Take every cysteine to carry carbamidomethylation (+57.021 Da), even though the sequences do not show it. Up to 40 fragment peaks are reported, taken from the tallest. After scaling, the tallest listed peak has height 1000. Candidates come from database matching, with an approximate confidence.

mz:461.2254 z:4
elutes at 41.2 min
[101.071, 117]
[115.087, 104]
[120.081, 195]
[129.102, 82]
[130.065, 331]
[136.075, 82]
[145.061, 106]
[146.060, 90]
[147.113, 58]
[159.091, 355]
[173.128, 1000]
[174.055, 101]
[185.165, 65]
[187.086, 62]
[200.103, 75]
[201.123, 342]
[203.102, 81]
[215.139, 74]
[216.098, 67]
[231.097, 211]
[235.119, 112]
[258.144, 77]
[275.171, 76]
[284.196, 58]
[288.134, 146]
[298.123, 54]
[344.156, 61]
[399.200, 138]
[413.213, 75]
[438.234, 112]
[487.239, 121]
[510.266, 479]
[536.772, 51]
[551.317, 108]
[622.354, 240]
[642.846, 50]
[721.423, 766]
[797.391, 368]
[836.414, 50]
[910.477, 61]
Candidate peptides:
#1 SGAQATWTELPW(+3.99)PHEK - 90%
Theoretical neutral mass: 1840.8744 Da
Explained intensity: 30%
Cleavages seen: 8 of 15
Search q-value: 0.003
Organism: Homo sapiens
Neutral mass: 1840.872 Da
Stretches of unproven order: S1-G2, A5-E9, P11-W12, H14-E15
Interpreted peaks:
mz,ion
101.071,imm. Q
129.102,y1-H2O
145.061,b2
147.113,y1
159.091,imm. W
216.098,b3
258.144,y2-H2O
344.156,b4
399.200,y6^2
413.213,y3
510.266,y4
797.391,y6
910.477,y7

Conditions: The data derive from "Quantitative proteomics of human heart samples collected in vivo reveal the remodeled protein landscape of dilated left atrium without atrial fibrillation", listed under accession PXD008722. Biological source: Homo sapiens. Sample conditions: material: right atrium biopsy; clinical group: mitral valve regurgitation; fraction: 8. enzyme=trypsin. Tandem mass spectra were obtained on Q Exactive by means of HCD fragmentation.